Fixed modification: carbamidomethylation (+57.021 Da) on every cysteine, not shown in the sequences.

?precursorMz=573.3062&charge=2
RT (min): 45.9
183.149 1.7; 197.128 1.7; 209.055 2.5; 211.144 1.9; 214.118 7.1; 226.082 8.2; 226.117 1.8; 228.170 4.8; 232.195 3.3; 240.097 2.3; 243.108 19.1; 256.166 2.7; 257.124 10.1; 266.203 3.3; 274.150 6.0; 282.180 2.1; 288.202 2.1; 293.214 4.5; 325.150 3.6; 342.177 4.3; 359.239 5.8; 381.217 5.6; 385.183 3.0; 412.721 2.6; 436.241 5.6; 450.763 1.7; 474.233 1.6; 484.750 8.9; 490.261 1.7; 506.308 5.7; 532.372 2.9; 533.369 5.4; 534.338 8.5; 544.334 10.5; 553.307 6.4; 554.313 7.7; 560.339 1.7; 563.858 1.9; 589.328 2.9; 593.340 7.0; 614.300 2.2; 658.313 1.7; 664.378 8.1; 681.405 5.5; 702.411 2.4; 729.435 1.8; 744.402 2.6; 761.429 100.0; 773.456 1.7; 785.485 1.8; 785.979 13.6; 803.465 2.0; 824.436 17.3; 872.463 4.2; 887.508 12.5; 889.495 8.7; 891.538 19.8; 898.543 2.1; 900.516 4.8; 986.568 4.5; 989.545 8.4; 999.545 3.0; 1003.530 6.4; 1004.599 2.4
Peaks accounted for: 288.202 [y2]; 359.239 [y3]; 506.308 [y4]; 593.340 [y5]; 664.378 [y6]; 761.429 [y7]; 381.217 [y7^2]; 889.495 [y8]; 1003.530 [y9]; 257.124 [b2]; 385.183 [b3]; 744.402 [y7-NH3]; 872.463 [y8-NH3]; 436.241 [y8-H2O^2]; 240.097 [b2-NH3]; 226.117 [int QP]; 243.108 [int NQ]; 474.233 [int PASFA]
Possible identities: {"[Carbamyl]-VNQPASFAIR": 0.99}
PTMs: carbamylation on the N-terminus | Chemical formula: C50H80N16O15 | Bonds covered: 8 of 9 | Species: Homo sapiens

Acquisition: The sample under study is from Homo sapiens. Conditions of this sample: strain: BT-474; material: cultured breast cancer cells; extract: full proteome, hydrophilic strong anion exchange fractionation; fraction: 1. Digestion: trypsin. The technique used to fragment the peptides was HCD.